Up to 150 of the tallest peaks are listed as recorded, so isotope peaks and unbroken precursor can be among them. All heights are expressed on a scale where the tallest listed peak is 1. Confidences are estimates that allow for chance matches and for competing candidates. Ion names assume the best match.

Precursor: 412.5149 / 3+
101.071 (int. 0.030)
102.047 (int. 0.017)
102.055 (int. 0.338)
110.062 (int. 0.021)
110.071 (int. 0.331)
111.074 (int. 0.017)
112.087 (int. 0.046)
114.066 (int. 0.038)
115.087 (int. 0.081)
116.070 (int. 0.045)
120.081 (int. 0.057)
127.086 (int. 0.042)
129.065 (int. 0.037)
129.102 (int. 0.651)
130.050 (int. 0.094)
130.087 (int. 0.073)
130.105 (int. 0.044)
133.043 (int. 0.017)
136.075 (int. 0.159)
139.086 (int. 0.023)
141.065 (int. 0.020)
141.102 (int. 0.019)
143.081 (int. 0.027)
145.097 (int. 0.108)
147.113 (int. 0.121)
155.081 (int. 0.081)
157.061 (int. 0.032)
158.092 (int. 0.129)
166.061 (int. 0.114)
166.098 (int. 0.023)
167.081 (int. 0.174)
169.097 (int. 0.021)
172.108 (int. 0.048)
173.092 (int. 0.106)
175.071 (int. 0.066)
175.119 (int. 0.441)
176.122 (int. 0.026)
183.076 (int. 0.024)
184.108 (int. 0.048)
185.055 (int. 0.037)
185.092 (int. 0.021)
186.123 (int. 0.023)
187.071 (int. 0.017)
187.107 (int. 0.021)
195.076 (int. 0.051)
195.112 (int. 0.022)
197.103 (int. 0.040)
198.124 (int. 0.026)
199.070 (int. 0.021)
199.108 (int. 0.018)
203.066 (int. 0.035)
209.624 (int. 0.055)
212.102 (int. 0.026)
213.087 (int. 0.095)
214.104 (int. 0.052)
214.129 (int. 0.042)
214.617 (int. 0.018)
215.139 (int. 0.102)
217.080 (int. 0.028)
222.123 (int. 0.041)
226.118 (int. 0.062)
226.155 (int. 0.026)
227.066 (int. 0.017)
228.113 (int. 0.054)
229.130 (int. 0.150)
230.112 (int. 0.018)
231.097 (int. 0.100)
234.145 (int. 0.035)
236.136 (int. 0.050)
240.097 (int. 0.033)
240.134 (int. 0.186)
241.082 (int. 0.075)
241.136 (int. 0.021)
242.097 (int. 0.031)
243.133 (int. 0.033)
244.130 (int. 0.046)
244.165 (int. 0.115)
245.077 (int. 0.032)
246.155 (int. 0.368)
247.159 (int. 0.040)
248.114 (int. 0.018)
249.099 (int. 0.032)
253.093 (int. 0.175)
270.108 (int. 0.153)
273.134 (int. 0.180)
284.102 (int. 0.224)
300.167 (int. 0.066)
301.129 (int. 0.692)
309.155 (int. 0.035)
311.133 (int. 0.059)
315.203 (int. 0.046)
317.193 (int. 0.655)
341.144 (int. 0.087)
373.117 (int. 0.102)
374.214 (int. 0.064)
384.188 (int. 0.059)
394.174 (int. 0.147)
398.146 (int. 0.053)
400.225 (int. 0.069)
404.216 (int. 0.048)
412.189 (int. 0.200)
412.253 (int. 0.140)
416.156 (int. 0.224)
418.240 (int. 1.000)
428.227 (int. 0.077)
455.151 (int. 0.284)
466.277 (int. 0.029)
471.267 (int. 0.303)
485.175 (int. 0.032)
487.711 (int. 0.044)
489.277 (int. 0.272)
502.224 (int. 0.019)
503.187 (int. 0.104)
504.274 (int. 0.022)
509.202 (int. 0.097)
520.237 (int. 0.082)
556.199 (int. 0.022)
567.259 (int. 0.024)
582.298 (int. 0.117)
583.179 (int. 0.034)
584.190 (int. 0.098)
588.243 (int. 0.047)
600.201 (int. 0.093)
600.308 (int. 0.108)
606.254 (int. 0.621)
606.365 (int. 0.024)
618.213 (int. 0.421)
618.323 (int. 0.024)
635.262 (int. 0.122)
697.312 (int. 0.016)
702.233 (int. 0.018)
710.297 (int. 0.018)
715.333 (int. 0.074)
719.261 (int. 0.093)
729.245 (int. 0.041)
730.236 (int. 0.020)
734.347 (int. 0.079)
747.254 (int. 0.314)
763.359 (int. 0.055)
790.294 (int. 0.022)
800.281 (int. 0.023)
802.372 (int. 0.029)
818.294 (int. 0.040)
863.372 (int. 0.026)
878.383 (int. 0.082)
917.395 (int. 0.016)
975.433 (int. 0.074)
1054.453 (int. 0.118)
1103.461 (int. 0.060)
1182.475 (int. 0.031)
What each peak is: 102.055 (E immonium); 110.071 (H immonium); 111.074 (H immonium 13C); 112.087 (R-NH3 immonium); 115.087 (internal-AA-CO); 136.075 (Y immonium); 143.081 (internal-AA); 145.097 (internal-AT-CO); 155.081 (internal-AT-H2O); 158.092 (y(1)-NH3); 173.092 (internal-AT); 175.071 (internal-DS-CO); 175.119 (y(1)); 176.122 (y(1) 13C); 185.055 (internal-DS-H2O); 203.066 (internal-DS); 209.624 (y(4)++); 217.080 (internal-DE-CO); 226.118 (internal-ATA-H2O); 227.066 (internal-DE-H2O); 229.130 (y(2)-NH3); 236.136 (y(5)-H2O++); 244.130 (internal-ATA); 245.077 (internal-DE); 246.155 (y(2)); 247.159 (y(2) 13C); 253.093 (internal-HD); 273.134 (a(2)); 300.167 (y(3)-NH3); 301.129 (b(2)); 317.193 (y(3)); 398.146 (b(3)-H2O); 400.225 (y(4)-H2O); 416.156 (b(3)); 418.240 (y(4)); 455.151 (internal-HDSD); 471.267 (y(5)-H2O); 485.175 (b(4)-H2O); 489.277 (y(5)); 503.187 (b(4)); 600.201 (b(5)-H2O); 600.308 (y(6)-H2O); 618.213 (b(5)); 618.323 (y(6)); 715.333 (y(7)-H2O); 719.261 (a(6)); 729.245 (b(6)-H2O); 747.254 (b(6)); 790.294 (a(7)); 800.281 (b(7)-H2O); 802.372 (y(8)-H2O); 818.294 (b(7)); 917.395 (y(9)-H2O); 1054.453 (y(10)-H2O)
Rank 1: YHDSDEATAAR
Assignment confidence: almost certain
Formula: C50H74N16O21
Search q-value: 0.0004
Neutral mass: 1234.523 Da

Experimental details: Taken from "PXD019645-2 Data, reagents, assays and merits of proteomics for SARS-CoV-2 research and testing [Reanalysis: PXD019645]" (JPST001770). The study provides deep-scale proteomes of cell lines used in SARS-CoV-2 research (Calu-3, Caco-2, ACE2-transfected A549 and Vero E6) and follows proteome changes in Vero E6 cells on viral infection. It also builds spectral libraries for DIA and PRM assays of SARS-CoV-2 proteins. Enzyme used for proteolysis: trypsin. Measurements were performed with Orbitrap Fusion Lumos as the instrument.